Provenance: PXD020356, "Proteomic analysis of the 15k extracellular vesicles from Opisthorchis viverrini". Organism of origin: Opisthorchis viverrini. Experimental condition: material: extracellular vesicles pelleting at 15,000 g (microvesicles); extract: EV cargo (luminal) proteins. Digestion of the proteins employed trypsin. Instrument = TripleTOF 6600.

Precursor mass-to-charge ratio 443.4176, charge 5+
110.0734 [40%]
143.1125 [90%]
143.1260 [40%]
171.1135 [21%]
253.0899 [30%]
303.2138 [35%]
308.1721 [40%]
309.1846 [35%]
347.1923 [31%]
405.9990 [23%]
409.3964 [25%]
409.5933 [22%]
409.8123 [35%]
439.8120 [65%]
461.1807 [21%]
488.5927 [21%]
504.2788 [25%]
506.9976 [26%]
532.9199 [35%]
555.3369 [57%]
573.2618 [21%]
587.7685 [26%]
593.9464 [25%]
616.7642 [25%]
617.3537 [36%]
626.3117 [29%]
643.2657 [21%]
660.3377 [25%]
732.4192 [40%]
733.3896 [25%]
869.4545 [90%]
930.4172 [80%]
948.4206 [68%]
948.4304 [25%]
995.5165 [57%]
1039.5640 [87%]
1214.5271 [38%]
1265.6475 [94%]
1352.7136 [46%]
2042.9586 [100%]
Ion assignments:
* 303.21 = y2 +KR
* 504.28 = y4 +SN
* 309.18 = y5 2+ +I
* 869.45 = y7 +HD
* 1039.56 = y9 +GI
* 347.19 = y9 3+
* 1265.65 = y11 +PE
* 1352.71 = y12 +S
* 2042.96 = y18
* 409.40 = y18 5+
* 171.11 = b2 +GL
* 308.17 = b3 +H
* 948.42 = b9
* 587.77 = b11 2+ +PE
* 930.42 = b9-H2O
* 439.81 = p-H2O 5+
* 110.07 = immonium H
* 409.59 = y18 5+ iso1
Leading candidate: GLHGEHTESPEGIHDISNKR
Confidence: 90%
Chemical formula: C92H145N31O33; Share of listed intensity explained: 56%; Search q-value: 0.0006; Observed mass: 2212.052 Da; Order not shown by the fragments: G1-L2, G4-E8, P10-E11, G12-I13, H14-D15, S17-N18, K19-R20